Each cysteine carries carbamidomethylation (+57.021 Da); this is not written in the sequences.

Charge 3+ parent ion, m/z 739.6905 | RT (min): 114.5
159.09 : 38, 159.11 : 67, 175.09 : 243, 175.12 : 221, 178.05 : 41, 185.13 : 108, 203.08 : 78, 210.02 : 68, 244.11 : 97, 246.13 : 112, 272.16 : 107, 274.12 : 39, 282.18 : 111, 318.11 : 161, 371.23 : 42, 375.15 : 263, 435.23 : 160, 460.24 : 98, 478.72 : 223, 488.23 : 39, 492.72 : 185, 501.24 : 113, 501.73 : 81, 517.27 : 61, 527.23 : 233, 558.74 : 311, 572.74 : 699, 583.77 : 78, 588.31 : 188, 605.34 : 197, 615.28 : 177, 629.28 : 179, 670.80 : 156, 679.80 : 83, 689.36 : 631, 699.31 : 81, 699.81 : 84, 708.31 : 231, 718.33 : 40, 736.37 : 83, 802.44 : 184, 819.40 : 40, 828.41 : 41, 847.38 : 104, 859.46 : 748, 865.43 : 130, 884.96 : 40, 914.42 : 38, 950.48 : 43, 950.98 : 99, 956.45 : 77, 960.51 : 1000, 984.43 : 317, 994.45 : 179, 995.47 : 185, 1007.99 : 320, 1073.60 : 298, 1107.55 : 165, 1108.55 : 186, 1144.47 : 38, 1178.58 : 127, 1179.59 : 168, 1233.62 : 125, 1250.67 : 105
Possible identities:
- AMDMLREHCITGITANVER 0.99
Chemical formula: C90H153N29O30S3
Calculated monoisotopic mass: 2216.0500 Da
Share of listed intensity explained: 61%
Bond coverage: 15 of 18
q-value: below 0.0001
Peak identities:
* 175.12 = y1
* 517.27 = y4
* 588.31 = y5
* 689.36 = y6
* 802.44 = y7
* 859.46 = y8
* 960.51 = y9
* 1073.60 = y10
* 1233.62 = y11
* 828.41 = y14^2
* 884.96 = y15^2
* 950.48 = y16^2
* 1007.99 = y17^2
* 203.08 = b2
* 318.11 = b3
* 718.33 = b6
* 847.38 = b7
* 984.43 = b8
* 492.72 = b8^2
* 1144.47 = b9
* 572.74 = b9^2
* 629.28 = b10^2
* 679.80 = b11^2
* 708.31 = b12^2
* 670.80 = b11-H2O^2
* 699.31 = b12-H2O^2
* 175.09 = a2
* 272.16 = ITG internal
* 699.81 = b12-H2O^2 M+1

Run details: organism=Pseudomonas aeruginosa PAO1. Proteins were cut into peptides with trypsin. Instrument used: Q Exactive.